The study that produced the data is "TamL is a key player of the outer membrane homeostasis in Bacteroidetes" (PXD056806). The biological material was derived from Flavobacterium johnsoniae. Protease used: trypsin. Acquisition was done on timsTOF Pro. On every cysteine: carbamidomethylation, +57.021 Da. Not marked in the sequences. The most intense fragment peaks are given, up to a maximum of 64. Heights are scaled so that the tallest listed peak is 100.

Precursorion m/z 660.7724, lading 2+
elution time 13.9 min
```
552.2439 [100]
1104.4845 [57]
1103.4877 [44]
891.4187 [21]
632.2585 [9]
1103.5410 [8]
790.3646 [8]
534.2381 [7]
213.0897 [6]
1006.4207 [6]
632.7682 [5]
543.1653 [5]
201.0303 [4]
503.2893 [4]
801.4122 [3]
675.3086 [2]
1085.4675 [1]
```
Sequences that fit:
  GCPDTDGDGIADK	high
PTMs: only the fixed ones; Formula: C51H81N15O24S; Monoisotopic mass: 1319.5300 Da; Matched intensity: 88%; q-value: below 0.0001; Observed mass: 1319.530 Da
Fragment annotation:
552.2439  y(11)²⁺
1104.4845  y(11) iso1
1103.4877  y(11)
891.4187  y(9)
632.2585  y(12)²⁺
790.3646  y(8)
213.0897  internal PD
1006.4207  y(10)
503.2893  y(5)
1085.4675  y(11)-H2O